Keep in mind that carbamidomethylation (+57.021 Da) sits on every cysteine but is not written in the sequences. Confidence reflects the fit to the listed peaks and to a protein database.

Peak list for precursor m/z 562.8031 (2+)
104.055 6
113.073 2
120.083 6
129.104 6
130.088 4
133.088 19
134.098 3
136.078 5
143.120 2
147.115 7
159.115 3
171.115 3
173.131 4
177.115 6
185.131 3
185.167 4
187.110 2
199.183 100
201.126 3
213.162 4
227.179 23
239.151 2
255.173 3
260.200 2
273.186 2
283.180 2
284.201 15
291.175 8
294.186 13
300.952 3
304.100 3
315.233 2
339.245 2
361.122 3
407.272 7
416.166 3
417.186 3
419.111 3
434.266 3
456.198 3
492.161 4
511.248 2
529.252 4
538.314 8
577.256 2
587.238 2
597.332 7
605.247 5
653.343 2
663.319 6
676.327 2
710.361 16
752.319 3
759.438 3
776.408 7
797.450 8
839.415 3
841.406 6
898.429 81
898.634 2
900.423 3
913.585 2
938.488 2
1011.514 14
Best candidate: LLGMGDMLFK
ID confidence: secure, 99%
Formula: C51H85N11O13S2 | Theoretical neutral mass: 1123.5770 Da | Precursor error: +13.0 ppm | Neutral mass: 1123.592 Da
Fragment matches: 199.183 a2 | 898.429 y8 | 227.179 b2 | 710.361 y6 | 284.201 b3 | 1011.514 y9 | 294.186 y2 | 538.314 y4 | 147.115 y1 | 407.272 y3 | 129.104 y1-H2O | 120.083 Imm-F | 841.406 y7 | 104.055 Imm-M | 130.088 y1-NH3 | 417.186 internal GDML | 361.122 internal GMGD | 304.100 internal MGD | 171.115 internal LG | 653.343 y5 | 143.120 internal LG-CO

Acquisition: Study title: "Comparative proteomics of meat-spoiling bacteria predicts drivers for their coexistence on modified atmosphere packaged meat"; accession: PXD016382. Sample conditions: material: bacterial cells; medium: meat simulation medium; time: exponential growth phase. Protein digestion was performed with trypsin. Mass spectrometer Q Exactive HF-X, fragmentation HCD.